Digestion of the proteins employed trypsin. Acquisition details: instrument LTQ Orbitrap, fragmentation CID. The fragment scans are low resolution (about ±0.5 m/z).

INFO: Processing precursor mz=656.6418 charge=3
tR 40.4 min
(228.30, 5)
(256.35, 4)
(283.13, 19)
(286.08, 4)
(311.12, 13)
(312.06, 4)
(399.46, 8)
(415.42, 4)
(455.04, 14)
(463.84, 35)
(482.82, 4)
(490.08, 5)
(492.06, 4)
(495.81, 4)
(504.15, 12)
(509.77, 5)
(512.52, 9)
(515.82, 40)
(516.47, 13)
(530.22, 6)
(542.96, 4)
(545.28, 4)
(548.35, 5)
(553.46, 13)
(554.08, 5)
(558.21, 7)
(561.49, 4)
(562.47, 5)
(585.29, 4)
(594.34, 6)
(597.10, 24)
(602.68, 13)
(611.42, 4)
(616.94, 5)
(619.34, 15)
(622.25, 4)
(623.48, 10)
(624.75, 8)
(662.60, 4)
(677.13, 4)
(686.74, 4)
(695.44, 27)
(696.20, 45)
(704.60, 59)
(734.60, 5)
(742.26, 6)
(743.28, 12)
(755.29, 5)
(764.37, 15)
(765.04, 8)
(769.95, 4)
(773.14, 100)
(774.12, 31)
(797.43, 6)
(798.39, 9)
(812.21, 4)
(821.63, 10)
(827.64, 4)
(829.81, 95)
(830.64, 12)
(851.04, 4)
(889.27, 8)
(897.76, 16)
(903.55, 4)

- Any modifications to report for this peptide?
  No, none.

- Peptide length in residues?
  Number of residues: 15.

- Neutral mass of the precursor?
  A neutral mass of 1966.904 Da follows from (m/z − 1.00728) × 3.

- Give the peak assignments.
  463.84 (y7²⁺); 597.10 (y9²⁺); 704.60 (y11²⁺); 773.14 (y12²⁺); 515.82 (y12³⁺); 829.81 (y13²⁺); 553.46 (y13³⁺); 602.68 (y14³⁺); 311.12 (b2); 897.76 (b14²⁺); 695.44 (y11-H2O²⁺); 283.13 (a2)

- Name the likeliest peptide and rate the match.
  1) YFLHQSHEEREHAER (confidence 99%)

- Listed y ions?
  y7, y9, y11, y12, y13 and y14.

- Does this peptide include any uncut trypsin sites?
  1; cleavage was missed after R10.

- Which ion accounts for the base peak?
  m/z 773.14 represents y12²⁺, namely the last 12 residues (HQSHEEREHAER), charge 2+.